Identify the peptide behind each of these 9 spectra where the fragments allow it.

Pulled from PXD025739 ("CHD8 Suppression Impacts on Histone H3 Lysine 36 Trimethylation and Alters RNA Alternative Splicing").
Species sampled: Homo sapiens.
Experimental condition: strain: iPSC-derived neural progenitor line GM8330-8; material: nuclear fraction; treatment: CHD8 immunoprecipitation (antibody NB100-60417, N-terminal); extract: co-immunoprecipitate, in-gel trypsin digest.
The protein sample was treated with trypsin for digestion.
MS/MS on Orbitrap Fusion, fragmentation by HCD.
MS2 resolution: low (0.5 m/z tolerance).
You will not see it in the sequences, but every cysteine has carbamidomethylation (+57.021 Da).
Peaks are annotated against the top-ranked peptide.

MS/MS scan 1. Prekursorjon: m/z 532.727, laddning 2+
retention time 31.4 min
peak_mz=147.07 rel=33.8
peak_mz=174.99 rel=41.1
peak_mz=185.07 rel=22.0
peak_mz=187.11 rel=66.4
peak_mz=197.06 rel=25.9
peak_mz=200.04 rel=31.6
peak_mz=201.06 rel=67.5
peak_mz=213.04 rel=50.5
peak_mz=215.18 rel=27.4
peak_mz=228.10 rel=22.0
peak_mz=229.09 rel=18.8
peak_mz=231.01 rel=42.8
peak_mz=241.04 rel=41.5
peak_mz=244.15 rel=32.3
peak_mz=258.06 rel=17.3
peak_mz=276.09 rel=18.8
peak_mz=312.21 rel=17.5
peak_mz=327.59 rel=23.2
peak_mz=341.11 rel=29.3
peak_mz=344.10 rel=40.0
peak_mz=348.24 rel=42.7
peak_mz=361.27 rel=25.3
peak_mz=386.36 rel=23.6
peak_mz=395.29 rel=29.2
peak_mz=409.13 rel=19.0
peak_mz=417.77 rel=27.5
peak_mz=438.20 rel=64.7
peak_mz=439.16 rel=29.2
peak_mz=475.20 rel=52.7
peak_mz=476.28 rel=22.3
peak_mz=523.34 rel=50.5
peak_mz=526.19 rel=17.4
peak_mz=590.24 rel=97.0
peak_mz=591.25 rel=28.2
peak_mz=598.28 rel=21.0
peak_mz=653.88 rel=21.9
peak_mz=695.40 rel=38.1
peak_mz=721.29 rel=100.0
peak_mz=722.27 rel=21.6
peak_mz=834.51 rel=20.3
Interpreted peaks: 174.99 y1; 213.04 b2-H2O; 231.01 b2; 312.21 y2; 344.10 b3; 361.27 y5²⁺; 417.77 y6²⁺; 475.20 y3 or b4; 523.34 p-H2O²⁺; 590.24 y4; 591.25 y4 13C; 721.29 y5; 722.27 y5 13C; 834.51 y6
Peptide call: DDLMDYHR, 99%
Matched intensity: 43%
Bond coverage: 5 of 7
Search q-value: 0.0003
Organism: Homo sapiens

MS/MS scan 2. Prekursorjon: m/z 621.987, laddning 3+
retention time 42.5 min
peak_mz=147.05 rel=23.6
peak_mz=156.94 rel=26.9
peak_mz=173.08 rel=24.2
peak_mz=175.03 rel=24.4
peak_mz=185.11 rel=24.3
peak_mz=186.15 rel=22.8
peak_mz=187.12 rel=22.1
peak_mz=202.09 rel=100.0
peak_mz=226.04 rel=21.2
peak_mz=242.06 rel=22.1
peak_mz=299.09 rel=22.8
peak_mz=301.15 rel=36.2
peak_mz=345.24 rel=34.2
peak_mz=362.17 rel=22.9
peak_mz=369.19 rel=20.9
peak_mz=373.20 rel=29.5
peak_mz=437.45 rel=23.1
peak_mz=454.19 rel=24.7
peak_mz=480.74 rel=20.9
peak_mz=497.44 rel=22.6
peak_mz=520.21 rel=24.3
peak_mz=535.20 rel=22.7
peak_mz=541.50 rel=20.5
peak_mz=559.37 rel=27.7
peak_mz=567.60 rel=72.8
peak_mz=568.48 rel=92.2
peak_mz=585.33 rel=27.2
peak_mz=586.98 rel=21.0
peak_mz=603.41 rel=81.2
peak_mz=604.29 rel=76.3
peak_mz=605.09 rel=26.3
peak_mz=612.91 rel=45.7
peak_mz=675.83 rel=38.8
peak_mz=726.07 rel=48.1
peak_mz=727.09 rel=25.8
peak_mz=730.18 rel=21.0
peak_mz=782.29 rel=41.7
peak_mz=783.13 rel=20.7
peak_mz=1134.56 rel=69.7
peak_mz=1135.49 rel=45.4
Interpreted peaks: 147.05 y1; 185.11 b2-NH3; 202.09 b2; 242.06 y2-H2O; 301.15 b3; 567.60 y9²⁺; 603.41 y10²⁺; 675.83 y12²⁺; 726.07 y13²⁺; 730.18 b8 or b14-H2O²⁺; 782.29 y14²⁺; 1134.56 y9; 1135.49 y9 13C
Peptide call: SNVLTGSAPQQDYDKLK, 90%
Matched intensity: 44%
Bond coverage: 7 of 16
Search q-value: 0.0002
Organism: Homo sapiens

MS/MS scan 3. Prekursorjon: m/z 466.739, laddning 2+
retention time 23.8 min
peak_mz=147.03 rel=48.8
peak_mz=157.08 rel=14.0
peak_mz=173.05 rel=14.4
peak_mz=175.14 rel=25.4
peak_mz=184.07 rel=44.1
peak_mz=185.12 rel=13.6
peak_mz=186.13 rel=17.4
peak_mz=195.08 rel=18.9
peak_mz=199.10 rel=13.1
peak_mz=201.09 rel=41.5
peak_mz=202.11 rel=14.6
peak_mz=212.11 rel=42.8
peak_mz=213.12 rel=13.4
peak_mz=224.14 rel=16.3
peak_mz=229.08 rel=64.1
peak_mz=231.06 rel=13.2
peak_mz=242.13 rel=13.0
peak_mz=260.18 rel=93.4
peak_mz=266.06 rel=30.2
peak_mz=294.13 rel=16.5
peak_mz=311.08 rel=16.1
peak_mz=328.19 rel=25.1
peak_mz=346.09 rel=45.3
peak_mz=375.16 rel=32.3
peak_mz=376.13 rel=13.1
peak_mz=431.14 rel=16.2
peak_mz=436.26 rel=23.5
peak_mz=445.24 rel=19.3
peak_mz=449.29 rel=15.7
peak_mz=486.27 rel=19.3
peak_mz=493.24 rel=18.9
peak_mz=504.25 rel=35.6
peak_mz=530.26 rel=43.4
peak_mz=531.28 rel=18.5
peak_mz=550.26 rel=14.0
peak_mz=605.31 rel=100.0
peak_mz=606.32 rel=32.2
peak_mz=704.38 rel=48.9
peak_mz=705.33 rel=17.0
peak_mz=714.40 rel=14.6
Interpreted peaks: 147.03 y1; 201.09 a2; 212.11 b2-NH3; 229.08 b2; 242.13 y2-H2O; 260.18 y2; 311.08 b3-NH3; 328.19 b3; 375.16 y3; 486.27 y4-H2O; 504.25 y4; 605.31 y5; 606.32 y5 13C; 704.38 y6; 705.33 y6 13C
Peptide call: NNVTEDIK, 99%
Matched intensity: 55%
Bond coverage: 6 of 7
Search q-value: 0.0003
Organism: Homo sapiens

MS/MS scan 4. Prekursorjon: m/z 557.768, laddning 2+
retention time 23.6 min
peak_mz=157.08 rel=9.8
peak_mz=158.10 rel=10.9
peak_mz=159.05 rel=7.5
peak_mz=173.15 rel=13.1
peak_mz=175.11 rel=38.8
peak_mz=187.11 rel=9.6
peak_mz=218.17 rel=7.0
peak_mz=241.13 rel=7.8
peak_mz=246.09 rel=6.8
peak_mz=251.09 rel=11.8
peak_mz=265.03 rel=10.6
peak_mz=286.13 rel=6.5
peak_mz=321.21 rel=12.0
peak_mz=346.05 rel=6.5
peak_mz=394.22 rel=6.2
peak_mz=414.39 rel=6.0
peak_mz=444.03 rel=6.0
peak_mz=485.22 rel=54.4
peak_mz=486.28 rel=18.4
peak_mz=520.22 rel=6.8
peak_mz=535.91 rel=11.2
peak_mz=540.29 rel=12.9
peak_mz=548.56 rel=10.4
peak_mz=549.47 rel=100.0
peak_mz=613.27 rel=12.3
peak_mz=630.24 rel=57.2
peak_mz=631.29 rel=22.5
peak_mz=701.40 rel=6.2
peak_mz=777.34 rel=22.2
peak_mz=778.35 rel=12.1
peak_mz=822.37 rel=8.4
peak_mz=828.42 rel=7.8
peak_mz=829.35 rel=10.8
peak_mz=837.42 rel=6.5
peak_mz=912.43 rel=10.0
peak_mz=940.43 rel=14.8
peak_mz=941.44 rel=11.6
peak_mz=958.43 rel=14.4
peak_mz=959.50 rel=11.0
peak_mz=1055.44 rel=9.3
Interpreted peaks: 157.08 y1-H2O; 158.10 y1-NH3; 175.11 y1; 286.13 b2; 321.21 y2-NH3; 414.39 b3; 485.22 y3; 486.28 y3 13C; 548.56 p-H2O²⁺; 613.27 b5-NH3; 630.24 b5; 631.29 b5 13C; 701.40 y5; 777.34 b6; 778.35 b6 13C; 829.35 y6; 912.43 a7; 940.43 b7; 958.43 y7; 959.50 y7 13C
Peptide call: REQTDFYR, 99%
Matched intensity: 57%
Bond coverage: 6 of 7
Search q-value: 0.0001
Organism: Homo sapiens

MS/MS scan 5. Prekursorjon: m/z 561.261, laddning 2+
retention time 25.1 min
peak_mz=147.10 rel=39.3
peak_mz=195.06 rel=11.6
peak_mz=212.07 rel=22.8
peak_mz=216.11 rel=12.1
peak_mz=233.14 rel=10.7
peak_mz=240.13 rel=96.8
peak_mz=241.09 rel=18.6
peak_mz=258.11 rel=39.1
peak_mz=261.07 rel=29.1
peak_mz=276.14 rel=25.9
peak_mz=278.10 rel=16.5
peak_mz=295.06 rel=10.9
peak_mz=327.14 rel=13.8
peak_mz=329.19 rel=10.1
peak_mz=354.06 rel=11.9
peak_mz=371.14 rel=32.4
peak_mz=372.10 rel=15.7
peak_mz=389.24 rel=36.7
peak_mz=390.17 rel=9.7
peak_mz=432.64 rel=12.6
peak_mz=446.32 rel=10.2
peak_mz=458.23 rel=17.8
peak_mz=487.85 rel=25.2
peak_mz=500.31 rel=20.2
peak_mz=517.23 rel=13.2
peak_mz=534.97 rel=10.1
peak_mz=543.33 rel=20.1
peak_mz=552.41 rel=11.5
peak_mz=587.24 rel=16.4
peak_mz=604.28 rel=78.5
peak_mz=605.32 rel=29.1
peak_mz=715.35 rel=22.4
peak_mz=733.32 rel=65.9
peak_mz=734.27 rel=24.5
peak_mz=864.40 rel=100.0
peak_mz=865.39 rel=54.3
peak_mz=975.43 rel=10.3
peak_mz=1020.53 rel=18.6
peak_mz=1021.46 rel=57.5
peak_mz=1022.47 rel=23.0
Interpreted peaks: 147.10 y1; 240.13 b2-H2O; 258.11 b2; 276.14 y2; 371.14 b3-H2O; 389.24 y3; 390.17 y3 13C; 432.64 y7²⁺; 487.85 y8-H2O²⁺; 517.23 y4; 552.41 p-H2O²⁺; 587.24 b5-H2O; 604.28 y5; 715.35 y6-H2O or b6-H2O; 733.32 y6; 734.27 y6 13C; 864.40 y7; 865.39 y7 13C; 975.43 b8
Peptide call: EQMESQLEK, 99%
Matched intensity: 65%
Bond coverage: 7 of 8
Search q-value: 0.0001
Organism: Homo sapiens

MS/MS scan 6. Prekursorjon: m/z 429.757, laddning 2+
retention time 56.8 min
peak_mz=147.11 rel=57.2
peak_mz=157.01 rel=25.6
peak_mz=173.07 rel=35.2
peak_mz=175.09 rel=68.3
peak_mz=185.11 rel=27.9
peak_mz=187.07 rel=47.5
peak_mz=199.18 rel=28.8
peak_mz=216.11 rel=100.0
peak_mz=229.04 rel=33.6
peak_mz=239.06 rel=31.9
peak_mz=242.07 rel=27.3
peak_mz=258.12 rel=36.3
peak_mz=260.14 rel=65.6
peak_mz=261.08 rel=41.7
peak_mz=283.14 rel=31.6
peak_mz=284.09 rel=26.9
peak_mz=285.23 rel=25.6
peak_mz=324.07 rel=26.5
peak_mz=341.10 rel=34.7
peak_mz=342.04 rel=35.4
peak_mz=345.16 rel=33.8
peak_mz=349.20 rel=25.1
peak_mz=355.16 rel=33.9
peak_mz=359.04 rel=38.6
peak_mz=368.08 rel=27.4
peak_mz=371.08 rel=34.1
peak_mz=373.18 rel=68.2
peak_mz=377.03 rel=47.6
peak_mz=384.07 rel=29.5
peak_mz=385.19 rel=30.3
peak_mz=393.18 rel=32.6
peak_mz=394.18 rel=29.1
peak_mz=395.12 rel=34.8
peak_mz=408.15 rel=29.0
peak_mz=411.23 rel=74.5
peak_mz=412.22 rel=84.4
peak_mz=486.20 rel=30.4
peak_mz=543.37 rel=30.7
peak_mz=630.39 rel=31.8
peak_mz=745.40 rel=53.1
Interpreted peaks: none made
Peptide call: no peptide assigned

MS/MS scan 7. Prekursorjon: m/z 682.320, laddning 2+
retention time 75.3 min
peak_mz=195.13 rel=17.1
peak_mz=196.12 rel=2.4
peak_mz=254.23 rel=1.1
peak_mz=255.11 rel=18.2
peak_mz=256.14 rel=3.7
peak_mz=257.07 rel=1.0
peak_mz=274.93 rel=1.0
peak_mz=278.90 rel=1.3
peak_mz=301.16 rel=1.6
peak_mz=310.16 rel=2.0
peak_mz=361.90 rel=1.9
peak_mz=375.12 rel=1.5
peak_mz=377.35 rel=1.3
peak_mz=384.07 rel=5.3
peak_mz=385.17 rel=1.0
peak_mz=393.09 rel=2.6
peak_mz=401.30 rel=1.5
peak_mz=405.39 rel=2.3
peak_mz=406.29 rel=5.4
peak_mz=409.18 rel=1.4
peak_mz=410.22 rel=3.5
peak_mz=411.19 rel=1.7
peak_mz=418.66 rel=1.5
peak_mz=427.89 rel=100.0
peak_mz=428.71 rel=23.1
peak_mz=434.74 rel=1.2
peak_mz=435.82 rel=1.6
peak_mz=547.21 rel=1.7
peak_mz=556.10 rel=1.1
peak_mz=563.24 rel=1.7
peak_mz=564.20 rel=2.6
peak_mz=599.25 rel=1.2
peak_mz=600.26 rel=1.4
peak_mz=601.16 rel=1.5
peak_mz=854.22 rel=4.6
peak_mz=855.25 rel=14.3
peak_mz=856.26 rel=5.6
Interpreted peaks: none made
Peptide call: not identified

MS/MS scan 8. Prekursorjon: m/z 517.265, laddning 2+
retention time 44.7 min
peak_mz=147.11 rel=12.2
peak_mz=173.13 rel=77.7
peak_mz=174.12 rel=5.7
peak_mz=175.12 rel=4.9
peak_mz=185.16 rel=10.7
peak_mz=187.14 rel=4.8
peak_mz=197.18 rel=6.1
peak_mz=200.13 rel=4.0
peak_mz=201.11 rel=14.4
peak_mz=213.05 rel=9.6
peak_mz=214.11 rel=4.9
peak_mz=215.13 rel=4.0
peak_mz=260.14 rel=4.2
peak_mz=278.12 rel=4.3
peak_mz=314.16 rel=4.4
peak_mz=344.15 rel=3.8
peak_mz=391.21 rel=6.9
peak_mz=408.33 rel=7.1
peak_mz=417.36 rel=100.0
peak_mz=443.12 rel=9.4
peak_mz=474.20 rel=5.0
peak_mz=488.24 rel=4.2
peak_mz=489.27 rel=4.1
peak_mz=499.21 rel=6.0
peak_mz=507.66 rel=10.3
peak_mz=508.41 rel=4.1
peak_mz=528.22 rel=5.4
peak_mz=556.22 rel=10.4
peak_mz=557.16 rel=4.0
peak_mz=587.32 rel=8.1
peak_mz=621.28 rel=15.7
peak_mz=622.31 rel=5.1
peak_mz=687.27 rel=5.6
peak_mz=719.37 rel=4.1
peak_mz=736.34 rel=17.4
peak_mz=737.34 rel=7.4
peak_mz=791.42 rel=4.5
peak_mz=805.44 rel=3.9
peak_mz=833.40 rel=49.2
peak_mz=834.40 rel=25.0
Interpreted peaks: 147.11 y1; 173.13 a2; 201.11 b2; 260.14 y2-H2O; 278.12 y2; 391.21 y3; 417.36 y7²⁺; 508.41 p-H2O²⁺; 621.28 y5; 622.31 y5 13C; 719.37 y6-NH3; 736.34 y6; 737.34 y6 13C; 833.40 y7; 834.40 y7 13C
Peptide call: SLPDTELMK, 98%
Matched intensity: 70%
Bond coverage: 6 of 8
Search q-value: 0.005
Organism: Homo sapiens

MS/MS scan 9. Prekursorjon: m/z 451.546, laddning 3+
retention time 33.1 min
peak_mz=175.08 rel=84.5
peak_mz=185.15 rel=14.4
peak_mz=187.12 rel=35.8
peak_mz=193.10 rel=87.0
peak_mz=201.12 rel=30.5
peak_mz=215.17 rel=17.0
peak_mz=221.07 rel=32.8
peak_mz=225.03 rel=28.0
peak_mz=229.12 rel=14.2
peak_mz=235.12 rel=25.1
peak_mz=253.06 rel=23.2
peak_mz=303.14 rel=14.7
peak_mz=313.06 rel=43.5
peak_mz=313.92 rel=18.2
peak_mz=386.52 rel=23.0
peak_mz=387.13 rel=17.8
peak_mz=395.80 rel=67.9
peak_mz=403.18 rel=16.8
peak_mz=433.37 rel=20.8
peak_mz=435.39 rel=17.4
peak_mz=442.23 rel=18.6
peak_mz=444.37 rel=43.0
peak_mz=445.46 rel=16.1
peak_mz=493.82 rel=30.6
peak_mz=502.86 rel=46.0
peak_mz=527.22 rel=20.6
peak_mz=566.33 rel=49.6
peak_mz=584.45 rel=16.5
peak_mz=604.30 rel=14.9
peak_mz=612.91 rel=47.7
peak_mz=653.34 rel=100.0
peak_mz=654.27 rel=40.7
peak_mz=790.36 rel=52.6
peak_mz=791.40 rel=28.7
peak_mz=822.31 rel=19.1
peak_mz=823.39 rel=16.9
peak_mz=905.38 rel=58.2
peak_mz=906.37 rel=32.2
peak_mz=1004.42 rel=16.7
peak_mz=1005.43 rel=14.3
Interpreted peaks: none made
Peptide call: unassigned